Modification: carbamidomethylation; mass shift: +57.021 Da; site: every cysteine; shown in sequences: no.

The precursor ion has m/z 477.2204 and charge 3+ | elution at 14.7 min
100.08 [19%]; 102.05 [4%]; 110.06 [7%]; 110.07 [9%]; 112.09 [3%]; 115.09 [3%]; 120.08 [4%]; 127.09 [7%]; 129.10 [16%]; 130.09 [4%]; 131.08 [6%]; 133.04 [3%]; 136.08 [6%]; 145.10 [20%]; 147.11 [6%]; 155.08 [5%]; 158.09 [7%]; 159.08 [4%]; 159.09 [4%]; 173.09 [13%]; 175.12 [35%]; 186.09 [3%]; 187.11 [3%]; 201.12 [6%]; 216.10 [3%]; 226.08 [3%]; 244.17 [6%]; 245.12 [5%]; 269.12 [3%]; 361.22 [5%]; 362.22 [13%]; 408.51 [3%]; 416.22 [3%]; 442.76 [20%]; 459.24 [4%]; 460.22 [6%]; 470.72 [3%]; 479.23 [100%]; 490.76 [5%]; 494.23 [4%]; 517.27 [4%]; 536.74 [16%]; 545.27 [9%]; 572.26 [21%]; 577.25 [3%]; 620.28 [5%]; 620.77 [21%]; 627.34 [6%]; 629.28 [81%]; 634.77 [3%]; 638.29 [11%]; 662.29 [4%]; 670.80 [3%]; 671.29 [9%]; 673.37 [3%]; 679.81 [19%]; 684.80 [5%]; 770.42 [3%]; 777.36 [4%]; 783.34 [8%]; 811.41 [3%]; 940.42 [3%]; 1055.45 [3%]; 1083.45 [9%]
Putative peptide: ATNADYRGSGFDR
Match probability: 0.99
Mods: none
Chemical formula: C59H88N20O22
Theoretical neutral mass: 1428.6382 Da
Mass error: +0.8 ppm
Backbone bonds with an ion: 8 of 12
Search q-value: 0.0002
From protein: Endonuclease G, mitochondrial (ENDOG, Q14249)
Neutral mass: 1428.639 Da
Peak labels: 479.23: y(8)^2 | 629.28: y(11)^2 | 175.12: y(1) | 620.77: y(11)-NH3^2 | 572.26: y(10)^2 | 145.10: a(2) | 679.81: y(12)^2 | 536.74: y(9)^2 | 173.09: b(2) | 638.29: y(6) | 671.29: y(12)-NH3^2 | 158.09: y(1)-NH3 | 136.08: imm(Y) | 155.08: b(2)-H2O | 620.28: y(6)-H2O | 494.23: y(4) | 777.36: y(7)-NH3 | 120.08: imm(F) | 1055.45: y(9)-NH3 | 186.09: internal NA | 112.09: imm(R-NH3) | 269.12: b(3)-H2O | 470.72: y(8)-NH3^2 | 940.42: y(8)-NH3 | 216.10: internal TN | 670.80: y(12)-H2O^2

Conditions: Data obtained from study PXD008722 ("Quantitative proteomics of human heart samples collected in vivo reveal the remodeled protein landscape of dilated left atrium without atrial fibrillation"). Origin (species): Homo sapiens. The sample: material: right atrium biopsy; clinical group: mitral valve regurgitation; fraction: 6. Digestion: trypsin. For these measurements the instrument was Q Exactive and fragmentation was done by HCD.